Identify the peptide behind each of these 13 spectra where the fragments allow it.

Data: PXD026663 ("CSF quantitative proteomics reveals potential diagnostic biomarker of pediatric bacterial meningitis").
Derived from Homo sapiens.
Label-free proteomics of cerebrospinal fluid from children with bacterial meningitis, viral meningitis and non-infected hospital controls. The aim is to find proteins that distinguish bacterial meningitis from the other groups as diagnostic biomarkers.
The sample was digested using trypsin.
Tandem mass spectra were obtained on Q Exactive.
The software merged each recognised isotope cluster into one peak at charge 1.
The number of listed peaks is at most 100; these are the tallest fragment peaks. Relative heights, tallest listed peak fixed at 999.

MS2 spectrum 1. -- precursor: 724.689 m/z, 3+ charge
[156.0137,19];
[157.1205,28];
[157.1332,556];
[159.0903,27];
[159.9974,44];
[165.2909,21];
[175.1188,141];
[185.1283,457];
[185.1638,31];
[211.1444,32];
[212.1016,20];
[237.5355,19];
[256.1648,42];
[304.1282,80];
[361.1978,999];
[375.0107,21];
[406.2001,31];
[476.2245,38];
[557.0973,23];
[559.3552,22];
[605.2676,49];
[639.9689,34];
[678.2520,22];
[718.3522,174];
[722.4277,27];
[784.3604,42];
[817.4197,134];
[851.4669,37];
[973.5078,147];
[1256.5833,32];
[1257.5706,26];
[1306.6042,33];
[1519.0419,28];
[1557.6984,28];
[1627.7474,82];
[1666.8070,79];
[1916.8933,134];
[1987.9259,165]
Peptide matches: not identified
Precursor neutral mass: 2171.045 Da

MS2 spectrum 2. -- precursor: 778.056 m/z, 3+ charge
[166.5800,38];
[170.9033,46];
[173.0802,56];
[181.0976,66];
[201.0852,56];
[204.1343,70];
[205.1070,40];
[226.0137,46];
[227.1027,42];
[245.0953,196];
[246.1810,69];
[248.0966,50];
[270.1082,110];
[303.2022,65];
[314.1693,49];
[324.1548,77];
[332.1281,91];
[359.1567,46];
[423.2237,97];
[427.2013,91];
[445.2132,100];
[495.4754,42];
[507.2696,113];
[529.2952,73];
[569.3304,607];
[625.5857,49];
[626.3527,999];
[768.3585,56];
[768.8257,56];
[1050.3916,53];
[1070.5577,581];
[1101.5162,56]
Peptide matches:
* GTEAAGAMFLEAIPM[Oxidation]SIPPEVK[Carbamidomethyl] (25%)
* GTEAAGAMFLEAIPM[Oxidation]SIPPE[Carbamidomethyl]VK (10%)
The doubt is over which residue is modified.
Precursor neutral mass: 2331.146 Da
Peaks accounted for (best match): int EA 201.0852; y1 204.1343; int PE 227.1027; int PM[Oxidation] 245.0953; b3-H2O 270.1082; y2 303.2022; int LEA 314.1693; int PPE 324.1548; int PM[Oxidation]S 332.1281; b4 359.1567; int PPEV 423.2237; int IPM[Oxidation]S 445.2132; y4 529.2952; y5 626.3527; y9 1070.5577

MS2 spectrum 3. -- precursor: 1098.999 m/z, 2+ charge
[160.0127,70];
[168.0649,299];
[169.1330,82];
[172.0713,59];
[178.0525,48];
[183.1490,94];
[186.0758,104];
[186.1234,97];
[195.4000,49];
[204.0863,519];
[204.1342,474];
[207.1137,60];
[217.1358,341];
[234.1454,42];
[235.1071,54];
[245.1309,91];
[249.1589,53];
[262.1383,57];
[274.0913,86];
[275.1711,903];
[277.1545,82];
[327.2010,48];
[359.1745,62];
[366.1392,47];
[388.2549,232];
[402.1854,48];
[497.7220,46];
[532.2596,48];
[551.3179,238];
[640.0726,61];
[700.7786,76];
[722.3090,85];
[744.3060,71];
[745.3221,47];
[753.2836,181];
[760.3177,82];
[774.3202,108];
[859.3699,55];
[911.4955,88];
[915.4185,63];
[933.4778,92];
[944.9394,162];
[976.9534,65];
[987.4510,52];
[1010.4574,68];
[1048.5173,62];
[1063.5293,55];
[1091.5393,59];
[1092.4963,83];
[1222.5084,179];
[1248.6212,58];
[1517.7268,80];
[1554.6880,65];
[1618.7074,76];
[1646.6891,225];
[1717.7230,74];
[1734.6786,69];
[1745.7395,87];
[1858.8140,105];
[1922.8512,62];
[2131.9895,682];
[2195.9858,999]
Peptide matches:
* IMNGEADAM[Oxidation]SLDGGFVYIAGK plus a sodium ion in place of a proton (+21.982 Da), site not determined (40%)
Precursor neutral mass: 2195.983 Da
Peaks accounted for: y2-H2O 186.1234; y2 204.1342; a2 217.1358; b2 245.1309; y3 275.1711; b3 359.1745; y4 388.2549; y5 551.3179; y9 911.4955; y10 1048.5173; b12-CH4SO 1222.5084; y12 1248.6212; y15-CH4SO 1517.7268; b16 1646.6891; b17-CH4SO 1745.7395

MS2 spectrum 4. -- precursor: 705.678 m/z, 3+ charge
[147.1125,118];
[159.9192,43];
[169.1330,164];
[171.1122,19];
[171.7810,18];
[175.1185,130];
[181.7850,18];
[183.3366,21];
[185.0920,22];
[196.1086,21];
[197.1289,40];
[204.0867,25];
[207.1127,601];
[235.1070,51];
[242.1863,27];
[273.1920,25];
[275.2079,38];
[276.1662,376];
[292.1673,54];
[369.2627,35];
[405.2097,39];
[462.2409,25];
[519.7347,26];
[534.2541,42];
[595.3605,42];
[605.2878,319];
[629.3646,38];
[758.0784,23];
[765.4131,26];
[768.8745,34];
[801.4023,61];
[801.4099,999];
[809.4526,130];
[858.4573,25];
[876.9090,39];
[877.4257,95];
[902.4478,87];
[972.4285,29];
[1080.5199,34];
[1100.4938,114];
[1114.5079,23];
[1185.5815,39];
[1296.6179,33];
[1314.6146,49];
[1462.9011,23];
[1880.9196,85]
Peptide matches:
* AYKSELEEQLTPVAEETR plus a sodium ion in place of a proton (+21.982 Da), site not determined (90%)
Precursor neutral mass: 2114.012 Da
Peaks accounted for: int PV-CO 169.1330; int VA 171.1122; y1 175.1185; int PV 197.1289; a2 207.1127; b2 235.1070; y2 276.1662; int YK 292.1673; y3 405.2097; y4 534.2541; y5 605.2878; y13^2 768.8745; y7 801.4099; y15^2 876.9090; y8 902.4478; b8 972.4285; b9 1100.4938; b11-H2O 1296.6179; b11 1314.6146; y16 1880.9196

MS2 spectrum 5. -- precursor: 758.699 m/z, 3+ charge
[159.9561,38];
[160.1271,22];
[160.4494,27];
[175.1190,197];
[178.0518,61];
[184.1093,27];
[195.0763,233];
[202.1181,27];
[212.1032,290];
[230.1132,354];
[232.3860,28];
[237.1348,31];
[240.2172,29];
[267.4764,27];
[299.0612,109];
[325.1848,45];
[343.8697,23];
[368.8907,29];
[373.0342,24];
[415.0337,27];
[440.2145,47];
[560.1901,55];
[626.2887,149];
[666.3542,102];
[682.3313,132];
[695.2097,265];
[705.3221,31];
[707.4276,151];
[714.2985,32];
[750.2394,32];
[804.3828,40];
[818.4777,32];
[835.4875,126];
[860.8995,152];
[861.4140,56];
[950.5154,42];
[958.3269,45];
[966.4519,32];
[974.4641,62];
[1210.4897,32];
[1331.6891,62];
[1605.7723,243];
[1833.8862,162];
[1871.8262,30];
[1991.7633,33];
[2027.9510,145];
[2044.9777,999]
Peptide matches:
* TQPNLDNC[Carbamidomethyl]PFHDQPH[Carbamidomethyl]LKR (45%)
* TQPNLDNC[Carbamidomethyl]PFHDQPHLK[Carbamidomethyl]R (25%)
The doubt is over which residue is modified.
Precursor neutral mass: 2273.075 Da
Peaks accounted for (best match): y1 175.1190; a2 202.1181; b2-H2O 212.1032; b2 230.1132; int PNL 325.1848; int PNLD 440.2145; y10^2 666.3542; y16^3 682.3313; y5 707.4276; y6 835.4875; y13^2 860.8995; y7 950.5154; y15^2 974.4641; y10 1331.6891; y12 1605.7723; y14 1833.8862; y16-NH3 2027.9510; y16 2044.9777

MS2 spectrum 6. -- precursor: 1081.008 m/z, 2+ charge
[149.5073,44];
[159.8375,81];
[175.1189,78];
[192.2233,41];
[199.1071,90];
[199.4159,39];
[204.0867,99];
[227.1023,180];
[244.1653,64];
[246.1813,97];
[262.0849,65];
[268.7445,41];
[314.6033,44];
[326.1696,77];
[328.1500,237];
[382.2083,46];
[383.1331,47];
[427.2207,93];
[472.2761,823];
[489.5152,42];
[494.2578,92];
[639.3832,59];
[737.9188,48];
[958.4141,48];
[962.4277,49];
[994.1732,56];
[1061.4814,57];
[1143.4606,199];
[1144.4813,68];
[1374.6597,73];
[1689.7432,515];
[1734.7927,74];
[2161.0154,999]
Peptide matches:
* TPEVTC[Carbamidomethyl]VVVDVSHEDPEVK, carrying a sodium ion in place of a proton (+21.982 Da) at an undetermined site (40%)
Precursor neutral mass: 2160.001 Da
Peaks accounted for: b2 199.1071; int PE 227.1023; y2 246.1813; int TC[Carbamidomethyl] 262.0849; int PEV 326.1696; b3 328.1500; b4 427.2207; y4 472.2761; b17^2 958.4141; y8 962.4277; y9 1061.4814; y12 1374.6597; b15 1689.7432; y15 1734.7927; prec 2161.0154

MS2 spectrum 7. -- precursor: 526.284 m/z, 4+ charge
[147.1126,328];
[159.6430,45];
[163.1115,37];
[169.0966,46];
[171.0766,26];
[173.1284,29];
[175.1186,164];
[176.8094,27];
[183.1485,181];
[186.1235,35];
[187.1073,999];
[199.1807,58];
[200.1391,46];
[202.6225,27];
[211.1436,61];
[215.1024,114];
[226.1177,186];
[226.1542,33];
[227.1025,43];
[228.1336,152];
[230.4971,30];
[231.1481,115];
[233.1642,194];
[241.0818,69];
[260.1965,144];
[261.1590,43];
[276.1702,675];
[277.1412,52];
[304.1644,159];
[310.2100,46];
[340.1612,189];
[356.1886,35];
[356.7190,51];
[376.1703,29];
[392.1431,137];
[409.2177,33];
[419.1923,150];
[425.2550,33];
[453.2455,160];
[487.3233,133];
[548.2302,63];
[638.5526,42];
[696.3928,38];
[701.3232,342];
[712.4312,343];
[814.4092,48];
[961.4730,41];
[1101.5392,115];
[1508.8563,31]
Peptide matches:
* [Carbamidomethyl]-VFDEFKPLVEEPQNLIK (40%)
Precursor neutral mass: 2101.107 Da
Peaks accounted for: y1 147.1126; y2 260.1965; a2 276.1702; b2 304.1644; int PLV 310.2100; int PQN 340.1612; y6^2 356.7190; int FDE 392.1431; b3 419.1923; int PQNL 453.2455; y4 487.3233; b4 548.2302; y6 712.4312

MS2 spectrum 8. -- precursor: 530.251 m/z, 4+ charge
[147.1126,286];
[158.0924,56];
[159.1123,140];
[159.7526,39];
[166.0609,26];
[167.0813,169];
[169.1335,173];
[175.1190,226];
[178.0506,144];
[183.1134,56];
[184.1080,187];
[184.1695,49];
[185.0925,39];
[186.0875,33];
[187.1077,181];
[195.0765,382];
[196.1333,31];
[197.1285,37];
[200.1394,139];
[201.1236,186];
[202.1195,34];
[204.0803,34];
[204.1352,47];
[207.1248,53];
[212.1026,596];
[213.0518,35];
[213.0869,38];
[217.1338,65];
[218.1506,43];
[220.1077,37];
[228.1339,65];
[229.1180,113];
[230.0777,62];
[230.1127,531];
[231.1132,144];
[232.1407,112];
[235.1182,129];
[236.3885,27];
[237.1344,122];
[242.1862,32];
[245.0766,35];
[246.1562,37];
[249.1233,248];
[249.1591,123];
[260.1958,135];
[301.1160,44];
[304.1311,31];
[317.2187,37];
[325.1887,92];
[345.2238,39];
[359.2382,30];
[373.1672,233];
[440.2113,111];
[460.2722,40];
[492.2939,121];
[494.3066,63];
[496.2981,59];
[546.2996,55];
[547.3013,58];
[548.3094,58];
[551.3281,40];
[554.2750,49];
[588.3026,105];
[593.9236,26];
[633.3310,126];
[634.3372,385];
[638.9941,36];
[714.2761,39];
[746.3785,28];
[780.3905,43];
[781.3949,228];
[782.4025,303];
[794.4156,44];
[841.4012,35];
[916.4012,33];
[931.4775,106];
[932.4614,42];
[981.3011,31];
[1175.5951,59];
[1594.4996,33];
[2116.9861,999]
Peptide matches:
* TQPNLDNC[Carbamidomethyl]PFHDQPH[Carbamidomethyl]LK (30%)
* TQPNLDNC[Carbamidomethyl]PFHD[Carbamidomethyl]QPHLK (5%)
The doubt is over which residue is modified.
Precursor neutral mass: 2116.975 Da
Peaks accounted for (best match): y1 147.1126; a2 202.1195; b2-H2O 212.1026; b2-NH3 213.0869; b2 230.1127; b2 M+1 231.1132; y2-H2O 242.1862; y2 260.1958; int PNL 325.1887; int PNLD 440.2113; y4 551.3281; y9^2 588.3026; y6 794.4156; y7 931.4775; y9 1175.5951

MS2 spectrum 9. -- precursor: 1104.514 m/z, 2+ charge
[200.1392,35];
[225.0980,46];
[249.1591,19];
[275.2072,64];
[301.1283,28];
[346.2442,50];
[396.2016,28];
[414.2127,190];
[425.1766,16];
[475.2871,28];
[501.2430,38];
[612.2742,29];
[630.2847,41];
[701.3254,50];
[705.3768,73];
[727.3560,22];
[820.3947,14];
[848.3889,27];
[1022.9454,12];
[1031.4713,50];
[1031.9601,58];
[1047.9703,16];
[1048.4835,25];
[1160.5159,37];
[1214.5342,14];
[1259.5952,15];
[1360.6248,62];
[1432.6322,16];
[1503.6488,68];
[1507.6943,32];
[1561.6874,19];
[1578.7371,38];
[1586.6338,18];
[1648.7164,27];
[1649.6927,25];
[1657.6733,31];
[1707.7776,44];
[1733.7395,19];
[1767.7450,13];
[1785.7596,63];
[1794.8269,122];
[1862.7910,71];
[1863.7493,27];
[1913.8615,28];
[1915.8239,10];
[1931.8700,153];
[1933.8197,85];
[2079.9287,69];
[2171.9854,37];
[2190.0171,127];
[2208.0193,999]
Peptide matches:
* LYHSEAFTVNFGDTEEAKK + a sodium ion in place of a proton (+21.982 Da) (site open) (90%)
Precursor neutral mass: 2207.013 Da
Peaks accounted for: int AK 200.1392; int HS 225.0980; a2 249.1591; y2 275.2072; int YH 301.1283; y3 346.2442; b3-H2O 396.2016; b3 414.2127; int HSEA 425.1766; y4 475.2871; b4 501.2430; b5-H2O 612.2742; b5 630.2847; b6 701.3254; y6 705.3768; a7 820.3947; b7 848.3889; b18-NH3^2 1022.9454; y18^2 1047.9703; y10 1160.5159; y11 1259.5952; y12 1360.6248; b13 1503.6488; y13 1507.6943; y14 1578.7371; y15 1707.7776; b15 1733.7395; y16 1794.8269; b16 1862.7910; y17-H2O 1913.8615; b17-H2O 1915.8239; y17 1931.8700; b17 1933.8197; prec 2208.0193

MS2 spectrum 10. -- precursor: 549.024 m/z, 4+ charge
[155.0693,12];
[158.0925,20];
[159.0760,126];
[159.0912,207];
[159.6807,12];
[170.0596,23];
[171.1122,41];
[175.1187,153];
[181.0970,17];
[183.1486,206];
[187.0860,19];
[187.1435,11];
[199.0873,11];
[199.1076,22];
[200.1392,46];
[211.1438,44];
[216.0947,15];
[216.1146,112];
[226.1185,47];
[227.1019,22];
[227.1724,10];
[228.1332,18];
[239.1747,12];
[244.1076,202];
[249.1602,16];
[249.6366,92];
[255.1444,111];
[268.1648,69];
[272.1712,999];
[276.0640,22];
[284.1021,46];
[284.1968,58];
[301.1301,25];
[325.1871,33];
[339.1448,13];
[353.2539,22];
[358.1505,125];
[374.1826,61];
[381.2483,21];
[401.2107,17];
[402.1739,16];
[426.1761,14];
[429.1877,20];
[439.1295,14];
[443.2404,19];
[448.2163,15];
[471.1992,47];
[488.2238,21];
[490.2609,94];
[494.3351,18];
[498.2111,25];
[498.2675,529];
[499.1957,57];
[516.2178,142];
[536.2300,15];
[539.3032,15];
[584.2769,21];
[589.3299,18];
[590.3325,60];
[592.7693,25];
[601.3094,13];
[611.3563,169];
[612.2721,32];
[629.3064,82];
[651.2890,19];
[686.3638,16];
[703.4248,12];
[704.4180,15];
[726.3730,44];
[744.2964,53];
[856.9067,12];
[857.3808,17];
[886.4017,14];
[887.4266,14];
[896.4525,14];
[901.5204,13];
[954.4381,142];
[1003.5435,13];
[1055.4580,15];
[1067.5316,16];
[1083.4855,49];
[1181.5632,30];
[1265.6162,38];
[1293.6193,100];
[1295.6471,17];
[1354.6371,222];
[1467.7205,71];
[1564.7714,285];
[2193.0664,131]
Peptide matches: unidentified
Precursor neutral mass: 2192.067 Da

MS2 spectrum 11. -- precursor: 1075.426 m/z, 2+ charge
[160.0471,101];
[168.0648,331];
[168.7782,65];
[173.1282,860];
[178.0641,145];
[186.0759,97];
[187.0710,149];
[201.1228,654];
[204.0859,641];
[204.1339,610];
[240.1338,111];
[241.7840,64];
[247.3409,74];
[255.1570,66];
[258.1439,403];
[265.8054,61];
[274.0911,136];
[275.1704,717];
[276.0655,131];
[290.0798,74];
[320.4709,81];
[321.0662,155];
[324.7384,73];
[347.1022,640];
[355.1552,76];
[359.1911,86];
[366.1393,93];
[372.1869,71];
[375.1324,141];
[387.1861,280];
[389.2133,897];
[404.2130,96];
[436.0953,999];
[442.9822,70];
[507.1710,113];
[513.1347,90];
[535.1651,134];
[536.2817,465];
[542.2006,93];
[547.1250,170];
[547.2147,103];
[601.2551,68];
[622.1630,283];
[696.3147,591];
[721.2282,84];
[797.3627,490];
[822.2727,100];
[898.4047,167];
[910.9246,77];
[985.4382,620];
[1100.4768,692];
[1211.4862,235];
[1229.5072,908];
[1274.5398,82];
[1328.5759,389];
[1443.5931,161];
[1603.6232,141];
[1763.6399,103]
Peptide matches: unassigned
Precursor neutral mass: 2148.837 Da

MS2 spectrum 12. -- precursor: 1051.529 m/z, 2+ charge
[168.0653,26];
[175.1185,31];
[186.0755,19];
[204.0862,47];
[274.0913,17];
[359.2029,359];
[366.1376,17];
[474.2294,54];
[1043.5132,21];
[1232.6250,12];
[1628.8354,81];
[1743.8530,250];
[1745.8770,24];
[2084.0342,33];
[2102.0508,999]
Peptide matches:
* ISWLTNGVPIEIAPDDPSR + a sodium ion in place of a proton (+21.982 Da) (site open) (40%)
Precursor neutral mass: 2101.043 Da
Peaks accounted for: y1 175.1185; y3 359.2029; y4 474.2294; b11 1232.6250; b15 1628.8354; b16 1743.8530; prec 2102.0508

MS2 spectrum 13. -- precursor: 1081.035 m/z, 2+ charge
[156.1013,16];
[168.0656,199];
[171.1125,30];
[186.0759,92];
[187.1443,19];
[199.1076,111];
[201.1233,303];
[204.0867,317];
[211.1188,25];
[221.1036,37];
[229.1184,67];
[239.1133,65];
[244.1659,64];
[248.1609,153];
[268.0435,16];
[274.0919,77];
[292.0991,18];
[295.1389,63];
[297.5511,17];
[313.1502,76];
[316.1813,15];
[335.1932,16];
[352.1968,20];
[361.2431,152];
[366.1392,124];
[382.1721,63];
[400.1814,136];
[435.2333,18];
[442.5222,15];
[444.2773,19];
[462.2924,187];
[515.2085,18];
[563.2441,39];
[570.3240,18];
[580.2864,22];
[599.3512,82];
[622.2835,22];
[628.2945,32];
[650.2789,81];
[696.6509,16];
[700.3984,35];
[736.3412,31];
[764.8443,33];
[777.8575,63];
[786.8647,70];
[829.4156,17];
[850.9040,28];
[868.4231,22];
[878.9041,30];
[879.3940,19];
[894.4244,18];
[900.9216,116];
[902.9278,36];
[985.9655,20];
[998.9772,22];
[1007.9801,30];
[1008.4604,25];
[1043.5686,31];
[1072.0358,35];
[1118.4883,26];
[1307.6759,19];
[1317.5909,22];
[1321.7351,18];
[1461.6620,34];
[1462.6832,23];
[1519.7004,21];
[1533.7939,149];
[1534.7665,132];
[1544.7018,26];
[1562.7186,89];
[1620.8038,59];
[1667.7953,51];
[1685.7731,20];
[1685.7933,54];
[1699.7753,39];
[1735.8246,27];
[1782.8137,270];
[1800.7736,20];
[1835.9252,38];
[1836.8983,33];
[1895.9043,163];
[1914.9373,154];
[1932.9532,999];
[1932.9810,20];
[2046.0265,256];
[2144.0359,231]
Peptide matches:
* DIPTNSPELEETLTHTITK, carrying a sodium ion in place of a proton (+21.982 Da) at an undetermined site (90%)
Precursor neutral mass: 2160.055 Da
Peaks accounted for: int PT-CO 171.1125; int PT 199.1076; a2 201.1233; int TH-CO 211.1188; int TH-H2O 221.1036; b2 229.1184; int TH 239.1133; y2 248.1609; int PTN-H2O 295.1389; int PTN 313.1502; int LTH 352.1968; y3 361.2431; int PTNS 400.1814; y4-H2O 444.2773; y4 462.2924; y5 599.3512; b6 628.2945; y6 700.3984; b16^2 900.9216; b18-H2O^2 998.9772; b18^2 1007.9801; y9 1043.5686; prec-H2O^2 1072.0358; b10 1118.4883; y11 1307.6759; b13 1461.6620; y13 1533.7939; b14-H2O 1544.7018; b14 1562.7186; y14 1620.8038; b15 1699.7753; b16-H2O 1782.8137; y16 1835.9252; b17-H2O 1895.9043; y17-H2O 1914.9373; y17 1932.9532; y18 2046.0265